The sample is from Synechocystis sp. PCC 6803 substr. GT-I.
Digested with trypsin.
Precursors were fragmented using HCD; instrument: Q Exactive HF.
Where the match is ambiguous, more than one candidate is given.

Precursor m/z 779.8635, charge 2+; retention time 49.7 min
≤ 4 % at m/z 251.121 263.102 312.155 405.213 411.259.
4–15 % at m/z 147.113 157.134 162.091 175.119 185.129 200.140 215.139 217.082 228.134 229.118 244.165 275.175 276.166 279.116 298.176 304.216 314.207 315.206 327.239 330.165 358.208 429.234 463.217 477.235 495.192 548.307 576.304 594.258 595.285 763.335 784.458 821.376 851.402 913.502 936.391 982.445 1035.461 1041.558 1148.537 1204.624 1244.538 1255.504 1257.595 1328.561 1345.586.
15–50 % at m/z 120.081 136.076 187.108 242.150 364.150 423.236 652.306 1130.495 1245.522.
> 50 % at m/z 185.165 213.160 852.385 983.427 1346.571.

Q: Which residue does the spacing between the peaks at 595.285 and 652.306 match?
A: That is a gap of 57.021, so it matches glycine (G) (residue mass 57.021).

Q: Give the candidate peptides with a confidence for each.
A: VITDFMAQ[Deamidated]GGDFTR
How sure: good

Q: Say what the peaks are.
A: {"Imm-F": 120.081, "y(1)": 175.119, "a(2)": 185.165, "b(2)": 213.160, "int. IT": 215.139, "int. TD": 217.082, "int. FM-CO": 251.121, "int. DF": 263.102, "y(2)": 276.166, "int. FM": 279.116, "int. ITD-H2O": 312.155, "b(3)": 314.207, "int. ITD": 330.165, "int. TDF": 364.150, "y(3)": 423.236, "b(4)": 429.234, "int. ITDF": 477.235, "int. TDFM": 495.192, "a(5)": 548.307, "b(5)": 576.304, "y(5)": 595.285, "y(6)": 652.306, "y(7)-H2O": 763.335, "y(8)": 852.385, "y(9)": 983.427, "y(10)": 1130.495, "y(11)": 1245.522, "y(12)-H2O": 1328.561, "y(12)": 1346.571}

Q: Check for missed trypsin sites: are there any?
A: No, none.

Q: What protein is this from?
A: Peptidyl-prolyl cis-trans isomerase slr1251 (slr1251, P73789), residues 62 to 75.

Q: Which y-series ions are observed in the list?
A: y1, y2, y3, y5, y6, y8, y9, y10, y11 and y12.